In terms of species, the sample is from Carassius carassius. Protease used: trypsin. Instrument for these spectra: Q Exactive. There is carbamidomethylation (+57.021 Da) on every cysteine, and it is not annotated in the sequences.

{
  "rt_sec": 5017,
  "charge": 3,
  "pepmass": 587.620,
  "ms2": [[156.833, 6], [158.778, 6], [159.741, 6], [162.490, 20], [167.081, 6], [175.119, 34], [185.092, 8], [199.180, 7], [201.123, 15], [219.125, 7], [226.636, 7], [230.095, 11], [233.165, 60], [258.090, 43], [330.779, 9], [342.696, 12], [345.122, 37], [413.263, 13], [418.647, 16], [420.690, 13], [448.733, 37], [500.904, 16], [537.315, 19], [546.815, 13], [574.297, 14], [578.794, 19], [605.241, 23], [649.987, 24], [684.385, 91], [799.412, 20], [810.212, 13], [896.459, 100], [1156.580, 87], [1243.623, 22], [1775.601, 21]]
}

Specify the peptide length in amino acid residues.
A total of 14 residues.

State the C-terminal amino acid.
Arginine (R).

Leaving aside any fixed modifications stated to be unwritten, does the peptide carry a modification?
No, nothing to report.

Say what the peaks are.
y1 = 175.12, y4 = 537.32, y5 = 684.39, y5++ = 342.70, y6 = 799.41, y7 = 896.46, y7++ = 448.73, y9 = 1156.58, y9++ = 578.79, y10 = 1243.62, y12+++ = 500.90, a2 = 233.17, internal SP-H2O = 167.08, internal SP = 185.09, internal PC-CO = 230.10, internal PC = 258.09, internal PCS = 345.12, internal PCSPY = 605.24

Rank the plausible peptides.
FIPCSPYPDFAYKR, very strong, 99%